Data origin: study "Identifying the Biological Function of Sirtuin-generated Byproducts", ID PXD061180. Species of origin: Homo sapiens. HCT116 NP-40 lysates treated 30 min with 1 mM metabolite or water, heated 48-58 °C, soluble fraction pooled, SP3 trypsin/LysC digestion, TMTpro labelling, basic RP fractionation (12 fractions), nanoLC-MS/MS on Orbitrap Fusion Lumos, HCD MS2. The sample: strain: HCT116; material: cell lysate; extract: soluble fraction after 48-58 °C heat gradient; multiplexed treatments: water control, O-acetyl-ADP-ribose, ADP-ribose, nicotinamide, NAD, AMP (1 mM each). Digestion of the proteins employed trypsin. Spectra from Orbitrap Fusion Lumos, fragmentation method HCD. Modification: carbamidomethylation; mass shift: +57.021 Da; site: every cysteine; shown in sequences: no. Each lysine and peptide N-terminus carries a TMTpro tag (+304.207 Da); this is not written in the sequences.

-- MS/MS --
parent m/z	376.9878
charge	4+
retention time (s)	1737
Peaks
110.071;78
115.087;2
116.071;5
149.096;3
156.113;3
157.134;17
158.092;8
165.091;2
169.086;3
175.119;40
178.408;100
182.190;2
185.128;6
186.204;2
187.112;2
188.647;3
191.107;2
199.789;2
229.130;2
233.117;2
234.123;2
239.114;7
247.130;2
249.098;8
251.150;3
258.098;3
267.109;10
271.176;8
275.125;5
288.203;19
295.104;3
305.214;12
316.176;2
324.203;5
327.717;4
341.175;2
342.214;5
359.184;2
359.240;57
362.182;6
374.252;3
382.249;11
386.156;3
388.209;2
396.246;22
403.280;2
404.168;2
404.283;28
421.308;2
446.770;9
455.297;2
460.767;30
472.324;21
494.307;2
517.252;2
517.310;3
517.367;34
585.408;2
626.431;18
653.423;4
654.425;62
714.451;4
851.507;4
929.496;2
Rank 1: VLHHELLAIR
Match confidence: almost certain
Modifications: only the fixed ones | Molecular formula: C63[13C]7H118N18[15N]2O16 | Calculated mass: 1503.9210 Da | Precursor mass error: +0.7 ppm | Matched intensity: 73% | Backbone bonds with an ion: 9 of 9 | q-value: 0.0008 | Protein match: Protein argonaute-2 (AGO2, Q9UKV8) | Organism: Homo sapiens | Precursor neutral mass: 1503.922 Da | Order not shown by the fragments: none
Matched peaks: 110.071 Imm-H | 654.425 b3 | 359.240 y3 | 175.119 y1 | 517.367 b2 | 460.767 b5 2+ | 404.283 b1 | 396.246 b4 2+ | 472.324 y4 | 288.203 y2 | 626.431 a3 | 157.134 LA-CO internal | 305.214 cleaved tag | 267.109 HE internal | 158.092 y1-NH3 | 271.176 y2-NH3 | 249.098 HE-H2O internal | 239.114 HE-CO internal | 185.128 LA internal | 275.125 HH internal | 342.214 y3-NH3 | 714.451 y6 | 327.717 b3 2+ | 851.507 y7 | 517.310 b6 2+ | 386.156 HHE-H2O internal | 251.150 LH internal | 585.408 y5 | 388.209 LHH internal | 404.168 HHE internal | 517.252 LHHE internal | 247.130 HH-CO internal | 455.297 y4-NH3